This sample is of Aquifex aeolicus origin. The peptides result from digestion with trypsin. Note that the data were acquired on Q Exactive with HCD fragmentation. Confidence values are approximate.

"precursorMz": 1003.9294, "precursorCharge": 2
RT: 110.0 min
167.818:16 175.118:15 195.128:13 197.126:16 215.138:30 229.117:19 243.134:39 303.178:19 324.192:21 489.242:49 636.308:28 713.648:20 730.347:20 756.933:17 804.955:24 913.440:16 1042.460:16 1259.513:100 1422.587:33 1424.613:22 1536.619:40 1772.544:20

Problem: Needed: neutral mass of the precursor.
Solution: Take the m/z, subtract 1.00728, multiply what remains by 2, and you get 2005.844 Da.

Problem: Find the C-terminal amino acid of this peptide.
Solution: That is arginine (R).

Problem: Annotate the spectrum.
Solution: [(175.118, "y1"), (215.138, "a2"), (229.117, "VE internal"), (243.134, "b2"), (303.178, "y2"), (324.192, "b3-H2O"), (489.242, "y4"), (636.308, "y5"), (730.347, "b6-H2O"), (1042.460, "y8"), (1259.513, "y10"), (1422.587, "y11"), (1536.619, "y12")]

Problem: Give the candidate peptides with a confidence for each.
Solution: ELVENYGC[+57.0215]ENYFGEQR 99%